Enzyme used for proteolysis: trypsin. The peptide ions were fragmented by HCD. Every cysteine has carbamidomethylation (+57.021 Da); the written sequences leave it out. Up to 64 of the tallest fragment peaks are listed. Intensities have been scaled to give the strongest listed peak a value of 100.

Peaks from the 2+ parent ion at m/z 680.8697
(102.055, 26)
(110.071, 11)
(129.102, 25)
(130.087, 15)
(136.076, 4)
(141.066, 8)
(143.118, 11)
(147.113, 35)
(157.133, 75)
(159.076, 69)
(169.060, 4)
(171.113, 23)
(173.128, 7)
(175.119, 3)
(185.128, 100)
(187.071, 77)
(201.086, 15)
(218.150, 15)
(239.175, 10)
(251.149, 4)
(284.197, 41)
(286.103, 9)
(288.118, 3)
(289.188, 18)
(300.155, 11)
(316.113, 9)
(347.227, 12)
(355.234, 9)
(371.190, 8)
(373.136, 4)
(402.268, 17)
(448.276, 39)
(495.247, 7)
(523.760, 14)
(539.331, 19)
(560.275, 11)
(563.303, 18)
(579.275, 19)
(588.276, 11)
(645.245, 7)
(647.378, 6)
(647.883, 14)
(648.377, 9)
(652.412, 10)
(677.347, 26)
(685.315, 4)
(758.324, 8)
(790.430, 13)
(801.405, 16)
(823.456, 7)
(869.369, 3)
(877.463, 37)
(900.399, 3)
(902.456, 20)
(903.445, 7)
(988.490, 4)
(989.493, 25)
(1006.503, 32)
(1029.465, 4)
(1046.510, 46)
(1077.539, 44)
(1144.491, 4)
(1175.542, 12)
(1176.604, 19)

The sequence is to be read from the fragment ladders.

For the precursor at m/z 680.8697 in charge state 2+, the neutral mass is 1359.725 Da.

The y series goes from the C-terminus, and its starting value is water plus a proton (19.018):
y1 147.113: +128.095 = K
y3 347.227: +200.114 = perhaps L/I + S, or T + V (order unknown)
y4 448.276: +101.049 = T
y5 563.303: +115.027 = maybe D
y6 677.347: +114.044 = N
y7 790.430: +113.083 = L/I
y8 877.463: +87.033 = S
y9 1006.503: +129.040 = E
y10 1077.539: +71.036 = A
y11 1176.604: +99.065 = V
Between the last y ion and the whole peptide (MH+): 184.13 = perhaps A + L/I (order unknown)

Here is the b series, read from the N-terminus and starting from a proton (1.007):
b2 185.128: +184.121 = perhaps A + L/I (order unknown)
b3 284.197: +99.069 = V
b4 355.234: +71.037 = A

Result: [gap 184.121]VAESLN[gap 115.027]T[gap 200.114]K, incomplete where a mass is shown. L is written for L/I.

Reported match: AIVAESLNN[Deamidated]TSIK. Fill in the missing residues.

184.121 = AI (calculated 184.121)
115.027 = N[Deamidated] (calculated 115.027)
200.114 = SI (calculated 200.116)
Its calculated mass is 1359.725 Da, and the precursor gives 1359.725.

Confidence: confident, 98%
What each peak is: [(147.11, "y1"), (347.23, "y3"), (448.28, "y4"), (563.30, "y5"), (677.35, "y6"), (790.43, "y7"), (877.46, "y8"), (1006.50, "y9"), (1077.54, "y10"), (1176.60, "y11"), (185.13, "b2"), (284.20, "b3"), (355.23, "b4"), (129.10, "y1-H2O"), (130.09, "y1-NH3"), (988.49, "y9-H2O"), (495.25, "y9-NH3++"), (157.13, "a2"), (143.12, "int. VA-CO"), (171.11, "int. VA"), (201.09, "int. AE"), (288.12, "int. AES"), (300.16, "int. VAE"), (102.06, "Imm-E")]